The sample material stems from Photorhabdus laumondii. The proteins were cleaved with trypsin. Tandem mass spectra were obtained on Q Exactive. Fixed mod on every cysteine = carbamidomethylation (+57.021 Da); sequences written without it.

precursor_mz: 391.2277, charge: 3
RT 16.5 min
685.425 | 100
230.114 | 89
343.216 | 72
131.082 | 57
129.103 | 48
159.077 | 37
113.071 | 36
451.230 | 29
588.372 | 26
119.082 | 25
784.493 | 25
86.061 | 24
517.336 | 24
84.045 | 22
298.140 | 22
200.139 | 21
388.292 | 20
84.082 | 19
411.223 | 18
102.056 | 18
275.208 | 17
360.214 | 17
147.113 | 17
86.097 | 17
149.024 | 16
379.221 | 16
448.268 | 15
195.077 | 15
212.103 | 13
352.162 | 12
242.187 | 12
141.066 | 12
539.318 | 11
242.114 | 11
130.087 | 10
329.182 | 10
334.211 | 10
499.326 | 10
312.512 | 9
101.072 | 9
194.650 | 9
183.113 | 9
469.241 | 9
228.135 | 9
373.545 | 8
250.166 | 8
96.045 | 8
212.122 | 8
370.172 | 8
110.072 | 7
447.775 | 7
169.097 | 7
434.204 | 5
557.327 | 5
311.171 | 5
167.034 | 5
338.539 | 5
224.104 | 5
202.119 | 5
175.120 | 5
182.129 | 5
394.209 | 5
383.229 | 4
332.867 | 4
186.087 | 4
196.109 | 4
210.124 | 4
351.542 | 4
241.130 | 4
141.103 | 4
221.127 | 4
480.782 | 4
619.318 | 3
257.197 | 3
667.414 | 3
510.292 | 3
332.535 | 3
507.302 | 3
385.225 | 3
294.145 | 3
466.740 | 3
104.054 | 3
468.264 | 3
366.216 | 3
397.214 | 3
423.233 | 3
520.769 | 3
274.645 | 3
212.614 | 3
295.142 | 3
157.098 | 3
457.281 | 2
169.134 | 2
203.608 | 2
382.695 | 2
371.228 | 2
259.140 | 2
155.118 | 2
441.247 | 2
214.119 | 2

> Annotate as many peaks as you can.
  147.11 y1
  275.21 y2
  388.29 y3
  194.65 y3(2+)
  517.34 y4
  588.37 y5
  685.43 y6
  343.22 y6(2+)
  784.49 y7
  507.30 y9(2+)
  338.54 y9(3+)
  159.08 b2
  129.10 y1-H2O
  130.09 y1-NH3
  257.20 y2-H2O
  499.33 y4-H2O
  250.17 y4-H2O(2+)
  667.41 y6-H2O
  334.21 y6-H2O(2+)
  447.78 y8-H2O(2+)
  448.27 y8-NH3(2+)
  141.07 b2-H2O
  242.11 b3-H2O
  370.17 b4-H2O
  469.24 b5-H2O
  131.08 a2
  385.23 prec-H2O(3+)
  141.10 int PA-CO
  169.10 int PA
  200.14 int QV-CO
  202.12 int TQ-CO
  212.10 int TQ-H2O
  228.14 int QV
  230.11 int TQ
  242.19 int LK
  298.14 int PAE
  311.17 int TQV-H2O
  329.18 int TQV
  371.23 int ELK
  397.21 int VPAE
  411.22 int PAEL
  539.32 int PAELK
  84.05 imm(E-H2O)
  84.08 imm(K-NH3)
  86.10 imm(L/I)
  101.07 imm(Q)
  102.06 imm(E)

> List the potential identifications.
#1 GTTQVPAELKK - 0.99